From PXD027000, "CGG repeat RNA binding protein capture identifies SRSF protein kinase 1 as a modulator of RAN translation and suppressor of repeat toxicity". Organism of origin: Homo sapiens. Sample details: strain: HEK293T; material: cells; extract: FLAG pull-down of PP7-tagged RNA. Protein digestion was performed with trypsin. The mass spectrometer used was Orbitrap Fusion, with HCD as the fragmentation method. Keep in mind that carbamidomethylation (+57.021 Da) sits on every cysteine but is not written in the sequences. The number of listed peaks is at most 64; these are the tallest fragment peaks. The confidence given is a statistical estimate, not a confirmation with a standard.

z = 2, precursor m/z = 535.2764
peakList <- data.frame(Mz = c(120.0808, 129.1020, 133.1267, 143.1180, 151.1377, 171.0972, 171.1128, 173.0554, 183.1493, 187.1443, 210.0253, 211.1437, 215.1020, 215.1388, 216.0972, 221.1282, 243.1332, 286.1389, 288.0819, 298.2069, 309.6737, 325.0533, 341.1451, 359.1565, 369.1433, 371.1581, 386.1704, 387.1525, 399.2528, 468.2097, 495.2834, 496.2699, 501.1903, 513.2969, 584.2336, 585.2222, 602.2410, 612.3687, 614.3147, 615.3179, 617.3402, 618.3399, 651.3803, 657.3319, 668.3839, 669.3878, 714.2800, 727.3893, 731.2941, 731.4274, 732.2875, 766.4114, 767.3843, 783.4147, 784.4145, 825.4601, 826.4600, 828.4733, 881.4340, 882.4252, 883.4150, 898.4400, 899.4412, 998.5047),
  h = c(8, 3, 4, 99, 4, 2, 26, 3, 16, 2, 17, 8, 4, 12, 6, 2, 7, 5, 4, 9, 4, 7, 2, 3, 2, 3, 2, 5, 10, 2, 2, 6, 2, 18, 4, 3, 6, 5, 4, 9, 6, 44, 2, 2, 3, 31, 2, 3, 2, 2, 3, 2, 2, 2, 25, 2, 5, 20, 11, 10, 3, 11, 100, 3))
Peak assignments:
y1 +K(+4.03)	151.1377
y2 +F	298.2069
y3 +T	399.2528
y4 +N	513.2969
y5 +V	612.3687
y6 +G	669.3878
y7 +D	784.4145
y8 +D	899.4412
y9 +V	998.5047
b2 +AV	171.1128
b3 +D	286.1389
y1-H2O	133.1267
y4-H2O	495.2834
y4-NH3	496.2699
y6-H2O	651.3803
y7-H2O	766.4114
y7-NH3	767.3843
y8-H2O	881.4340
a2	143.1180
int. DG	173.0554
int. VD	215.1020
int. NT	216.0972
int. DDG	288.0819
int. VDDG	387.1525
immonium F	120.0808
Candidate: AVDDGVNTFK(+4.03)
Confidence: 99%
Could also be: n/a
Modifications: a SILAC label on K10
Molecular formula: C46H68[2H]4N12O17
Matched intensity: 62%
Bonds covered: 9 of 9
Protein match: T-complex protein 1 subunit theta (CCT8, P50990)
Residues: 391-400
Observed mass: 1068.538 Da